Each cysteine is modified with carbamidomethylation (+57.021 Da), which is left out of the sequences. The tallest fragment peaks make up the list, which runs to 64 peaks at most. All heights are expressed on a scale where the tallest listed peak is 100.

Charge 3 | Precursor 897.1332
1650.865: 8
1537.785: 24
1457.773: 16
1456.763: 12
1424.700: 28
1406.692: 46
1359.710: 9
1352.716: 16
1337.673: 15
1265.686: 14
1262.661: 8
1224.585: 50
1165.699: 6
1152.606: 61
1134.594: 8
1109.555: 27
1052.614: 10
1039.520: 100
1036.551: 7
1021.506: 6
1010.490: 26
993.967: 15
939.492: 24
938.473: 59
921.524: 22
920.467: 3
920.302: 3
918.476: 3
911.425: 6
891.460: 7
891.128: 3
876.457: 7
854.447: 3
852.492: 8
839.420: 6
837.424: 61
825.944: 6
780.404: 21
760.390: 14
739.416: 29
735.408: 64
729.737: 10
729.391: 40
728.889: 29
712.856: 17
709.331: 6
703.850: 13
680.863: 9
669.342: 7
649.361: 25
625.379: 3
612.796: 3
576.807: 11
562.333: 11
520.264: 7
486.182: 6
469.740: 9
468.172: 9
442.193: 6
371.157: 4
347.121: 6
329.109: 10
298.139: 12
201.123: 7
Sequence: [-17.0265]-QSATDPRTGIVDISILTTGMSATSRK (very strong, 99%)
PTMs: cyclisation to pyroglutamate on the N-terminus | Chemical formula: C112H193N33O41S | Matched intensity: 66% | From protein: DNA replication licensing factor MCM4 (MCM4, P33991) | Observed mass: 2688.378 Da
Assignments:
y10 1039.52
y11 1152.61
y8 837.42
y9 938.47
b12 1224.59
b14-H2O 1406.69
b14 1424.70
b11 1109.56
b10 1010.49
y6 649.36
b15 1537.79
y7 780.40
b14^2+ 712.86
y13 1352.72
b13 1337.67
y12 1265.69
b15-H2O^2+ 760.39
b14-H2O^2+ 703.85
y5 562.33
y11^2+ 576.81
y9^2+ 469.74
b5-H2O 468.17
y11-H2O 1134.59
b16 1650.87
int(IS) 201.12
y10^2+ 520.26
b17^2+ 876.46
precursor-NH3^3+ 891.46
b13^2+ 669.34
b5 486.18
y10-H2O 1021.51
b16^2+ 825.94
b4 371.16
y9-H2O 920.47
precursor-H2O^3+ 891.13
b18-NH3^2+ 918.48
b12^2+ 612.80

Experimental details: Sample species: Homo sapiens. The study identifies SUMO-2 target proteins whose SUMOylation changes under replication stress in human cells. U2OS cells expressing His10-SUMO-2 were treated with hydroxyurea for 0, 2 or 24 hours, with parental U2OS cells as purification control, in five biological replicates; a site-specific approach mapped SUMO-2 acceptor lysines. Experimental condition: strain: U2OS; treatment: hydroxyurea; time: 24 h; extract: His10-SUMO-2 conjugate purification (denaturing). The digestion used trypsin. How were the ions fragmented? By HCD.